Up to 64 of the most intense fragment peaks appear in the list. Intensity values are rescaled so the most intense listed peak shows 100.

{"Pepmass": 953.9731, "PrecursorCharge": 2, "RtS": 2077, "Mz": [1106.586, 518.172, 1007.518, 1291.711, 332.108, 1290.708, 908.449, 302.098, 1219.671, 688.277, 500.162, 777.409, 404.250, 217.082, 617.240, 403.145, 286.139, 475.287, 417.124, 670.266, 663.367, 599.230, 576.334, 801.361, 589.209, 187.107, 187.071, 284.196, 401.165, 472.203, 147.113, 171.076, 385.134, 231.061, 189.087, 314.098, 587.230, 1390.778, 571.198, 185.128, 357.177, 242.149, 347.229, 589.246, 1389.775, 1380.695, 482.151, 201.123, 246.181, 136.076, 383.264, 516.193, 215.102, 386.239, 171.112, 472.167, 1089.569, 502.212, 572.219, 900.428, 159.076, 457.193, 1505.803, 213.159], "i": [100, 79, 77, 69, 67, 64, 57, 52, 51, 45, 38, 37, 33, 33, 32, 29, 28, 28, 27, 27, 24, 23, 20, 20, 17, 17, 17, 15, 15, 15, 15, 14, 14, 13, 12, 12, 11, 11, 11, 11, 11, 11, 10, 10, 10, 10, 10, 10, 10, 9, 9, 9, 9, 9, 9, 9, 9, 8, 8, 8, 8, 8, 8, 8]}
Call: TDDADVAIVVMNSTAGTVK (99%)
Molecular formula: C79H135N21O31S
Monoisotopic mass: 1905.9354 Da
Precursor mass error: -1.9 ppm
Matched intensity: 89%
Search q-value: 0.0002
Protein match: Pyruvate flavodoxin/ferredoxin oxidoreductase domain protein (Cthe_2392, A3DI15)
Residues whose order the peaks leave open: T1-D2
Peaks accounted for:
  147.11 y1
  246.18 y2
  347.23 y3
  404.25 y4
  475.29 y5
  576.33 y6
  663.37 y7
  777.41 y8
  908.45 y9
  1007.52 y10
  1106.59 y11
  1219.67 y12
  1290.71 y13
  1389.78 y14
  217.08 b2
  332.11 b3
  403.15 b4
  518.17 b5
  617.24 b6
  688.28 b7
  801.36 b8
  900.43 b9
  386.24 y4-H2O
  1089.57 y11-NH3
  314.10 b3-H2O
  385.13 b4-H2O
  500.16 b5-H2O
  599.23 b6-H2O
  670.27 b7-H2O
  189.09 a2
  589.25 a6
  159.08 int(GT)
  171.11 int(VA)
  185.13 int(AI)
  187.07 int(DA)
  187.11 int(DV-CO)
  201.12 int(TV)
  213.16 int(IV)
  215.10 int(DV)
  231.06 int(DD)
  284.20 int(VAI)
  286.14 int(ADV)
  302.10 int(DDA)
  357.18 int(ADVA)
  383.26 int(VAIV)
  401.17 int(DADV)
  417.12 int(DDAD)
  1291.71 y13 M+1
  1390.78 y14 M+1

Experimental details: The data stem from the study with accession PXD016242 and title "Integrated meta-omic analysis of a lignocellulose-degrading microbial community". Experimental condition: organism: SEM1b microbial consortium (Ruminiclostridium thermocellum, Coprothermobacter proteolyticus, Methanothermobacter thermautotrophicus and others); material: cells from culture; medium: spruce cellulose medium; time: 18 h. Protease used: trypsin. The fragmentation method was HCD, and the measurements were made on Q Exactive.